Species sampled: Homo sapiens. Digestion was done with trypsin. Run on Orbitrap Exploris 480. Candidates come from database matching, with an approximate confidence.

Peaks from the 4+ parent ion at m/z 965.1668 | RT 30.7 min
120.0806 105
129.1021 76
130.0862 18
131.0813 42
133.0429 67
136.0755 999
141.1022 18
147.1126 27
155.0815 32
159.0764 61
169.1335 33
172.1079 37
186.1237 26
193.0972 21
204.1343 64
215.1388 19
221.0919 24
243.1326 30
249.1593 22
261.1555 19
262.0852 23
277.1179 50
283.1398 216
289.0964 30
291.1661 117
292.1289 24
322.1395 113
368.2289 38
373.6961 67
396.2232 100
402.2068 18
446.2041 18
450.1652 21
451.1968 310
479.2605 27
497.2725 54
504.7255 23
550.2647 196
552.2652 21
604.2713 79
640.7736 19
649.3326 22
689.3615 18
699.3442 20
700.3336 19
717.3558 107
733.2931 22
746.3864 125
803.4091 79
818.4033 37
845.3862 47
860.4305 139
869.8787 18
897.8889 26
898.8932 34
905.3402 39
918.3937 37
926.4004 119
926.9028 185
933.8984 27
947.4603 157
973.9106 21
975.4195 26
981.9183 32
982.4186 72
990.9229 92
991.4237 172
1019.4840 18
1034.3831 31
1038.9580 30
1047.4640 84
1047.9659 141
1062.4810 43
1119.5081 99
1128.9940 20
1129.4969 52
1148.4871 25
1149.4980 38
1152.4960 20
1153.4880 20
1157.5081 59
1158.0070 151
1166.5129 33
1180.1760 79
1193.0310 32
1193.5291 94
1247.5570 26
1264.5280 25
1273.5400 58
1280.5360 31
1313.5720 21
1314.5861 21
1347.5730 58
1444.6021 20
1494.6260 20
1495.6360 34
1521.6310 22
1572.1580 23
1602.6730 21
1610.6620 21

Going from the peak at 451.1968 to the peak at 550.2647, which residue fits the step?
Difference 99.0679, in line with valine (V) (residue mass 99.0684).

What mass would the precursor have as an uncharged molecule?
3856.638 Da. Working: subtract the proton mass 1.00728 from the m/z, then multiply by 4.

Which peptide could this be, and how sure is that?
- SAYPGQITSNM[+15.9949]FC[+57.0215]AGYLEGGKDSC[+57.0215]QGDSGGPVVC[+57.0215]SGK | 0.99

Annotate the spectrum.
147.11: y(1), 204.13: y(2), 291.17: y(3), 451.20: y(4), 550.26: y(5), 649.33: y(6), 746.39: y(7), 373.70: y(7)++, 803.41: y(8), 402.21: y(8)++, 860.43: y(9), 947.46: y(10), 1062.48: y(11), 1119.51: y(12), 1247.56: y(13), 1494.63: y(15), 897.89: y(18)++, 926.40: y(19)++, 990.92: y(20)++, 1047.46: y(21)++, 1128.99: y(22)++, 1157.51: y(23)++, 1193.03: y(24)++, 159.08: b(2), 322.14: b(3), 604.27: b(6), 717.36: b(7), 818.40: b(8), 1019.48: b(10), 1166.51: b(11), 1313.57: b(12), 129.10: y(1)-H2O, 130.09: y(1)-NH3, 186.12: y(2)-H2O, 981.92: y(20)-H2O++, 1038.96: y(21)-NH3++, 1264.53: y(25)-NH3++, 699.34: b(7)-H2O, 700.33: b(7)-NH3, 131.08: a(2), 689.36: a(7), 155.08: int. PG, 193.10: int. GY-CO, 215.14: int. IT, 221.09: int. GY, 243.13: int. LE, 262.09: int. NM[+15.9949], 283.14: int. PGQ, 289.10: int. C[+57.0215]Q, 292.13: int. AGY, 396.22: int. PGQI, 446.20: int. YPGQ, 450.17: int. TSNM[+15.9949], 497.27: int. PGQIT, 120.08: imm F, 133.04: imm C(cam), 136.08: imm Y, 926.90: y(19)++ 13C, 982.42: y(20)-H2O++ 13C, 991.42: y(20)++ 13C, 1047.97: y(21)++ 13C, 1129.50: y(22)++ 13C, 1158.01: y(23)++ 13C, 1314.59: b(12) 13C, 1495.64: y(15) 13C